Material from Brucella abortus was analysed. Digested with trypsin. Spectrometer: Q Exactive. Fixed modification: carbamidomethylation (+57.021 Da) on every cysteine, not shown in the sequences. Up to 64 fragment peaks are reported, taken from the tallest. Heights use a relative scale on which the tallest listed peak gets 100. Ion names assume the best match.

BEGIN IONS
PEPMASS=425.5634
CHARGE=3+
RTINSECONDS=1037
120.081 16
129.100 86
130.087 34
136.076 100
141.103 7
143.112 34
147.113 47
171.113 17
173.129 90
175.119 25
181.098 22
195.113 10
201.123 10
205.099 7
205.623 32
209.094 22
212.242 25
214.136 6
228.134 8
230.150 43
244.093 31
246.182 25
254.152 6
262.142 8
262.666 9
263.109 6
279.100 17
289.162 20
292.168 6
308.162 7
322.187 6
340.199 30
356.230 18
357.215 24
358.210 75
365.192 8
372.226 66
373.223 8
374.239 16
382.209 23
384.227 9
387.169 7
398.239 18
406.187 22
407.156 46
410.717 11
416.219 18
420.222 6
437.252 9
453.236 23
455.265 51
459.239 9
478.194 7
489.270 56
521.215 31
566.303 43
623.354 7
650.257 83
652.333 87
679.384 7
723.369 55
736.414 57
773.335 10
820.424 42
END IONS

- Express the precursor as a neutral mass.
  Taking the proton mass 1.00728 off the m/z and then multiplying by 3 gives 1273.668 Da.

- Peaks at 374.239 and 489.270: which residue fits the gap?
  Spacing 115.031 -> aspartate (D), residue mass 115.027.

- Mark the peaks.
  147.113: y_1 +K, 246.182: y_2 +V, 374.239: y_3 +Q, 489.270: y_4 +D, 652.333: y_5 +Y, 723.369: y_6 +A, 820.424: y_7 +P, 410.717: y_7++, 459.239: y_8++ +P, 230.150: b_2 +TK, 358.210: b_3 +Q, 455.265: b_4 +P, 228.134: b_4++, 623.354: b_6 +PA, 130.087: y_1-NH3, 356.230: y_3-H2O, 357.215: y_3-NH3, 340.199: b_3-H2O, 437.252: b_4-H2O, 195.113: int(PP), 244.093: int(DQ), 279.100: int(YD), 407.156: int(YDQ), 478.194: int(AYDQ), 136.076: Imm-Y

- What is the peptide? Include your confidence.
  TKQPPAYDQVK (confidence 0.99)

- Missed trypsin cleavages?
  No cut occurred after K2, so the count is 1.

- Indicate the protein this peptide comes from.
  Parvulin-like PPIase (BruAb1_1919, Q57AV6), residues 262 to 272.

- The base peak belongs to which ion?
  The ion at m/z 136.076 is Imm-Y, corresponding to the immonium ion of tyrosine.